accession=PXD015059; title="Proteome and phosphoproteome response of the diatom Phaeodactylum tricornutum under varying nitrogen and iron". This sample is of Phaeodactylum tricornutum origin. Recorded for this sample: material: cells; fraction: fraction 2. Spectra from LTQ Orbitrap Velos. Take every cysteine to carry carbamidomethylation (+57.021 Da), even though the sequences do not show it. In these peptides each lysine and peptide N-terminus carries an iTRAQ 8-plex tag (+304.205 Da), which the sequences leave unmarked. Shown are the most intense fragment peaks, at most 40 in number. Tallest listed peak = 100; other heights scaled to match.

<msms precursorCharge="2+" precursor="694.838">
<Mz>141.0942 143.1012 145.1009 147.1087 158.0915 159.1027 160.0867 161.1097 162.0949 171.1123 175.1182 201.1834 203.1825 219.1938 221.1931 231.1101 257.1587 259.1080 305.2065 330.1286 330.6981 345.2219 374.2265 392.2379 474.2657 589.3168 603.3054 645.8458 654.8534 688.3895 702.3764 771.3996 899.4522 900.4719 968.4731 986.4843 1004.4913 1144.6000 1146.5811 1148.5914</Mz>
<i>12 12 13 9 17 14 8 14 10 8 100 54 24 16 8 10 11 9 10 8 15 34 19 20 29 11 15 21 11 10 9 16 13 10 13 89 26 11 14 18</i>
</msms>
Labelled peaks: 175.12 -> y1, 345.22 -> y3, 474.27 -> y4, 645.85 -> prec-H3PO4(2+), 392.24 -> b1, 158.09 -> y1-NH3, 771.40 -> y7-H3PO4, 603.31 -> y5, 899.45 -> y8-H3PO4, 257.16 -> y2-NH3, 589.32 -> b3-H3PO4, 305.21 -> intact tag, 688.39 -> b4-H3PO4, 702.38 -> y6, 330.13 -> EEA internal
Interpretation: SQS(ph)VEEAVR
Probability correct: 95%
Competing matches: none
Modifications: phosphorylation on S3
Elemental formula: C47[13C]7H94N16[15N]O23P
Calculated mass: 1387.6651 Da
Matched intensity: 42%
Bond coverage: 6 of 8
Neutral mass: 1387.661 Da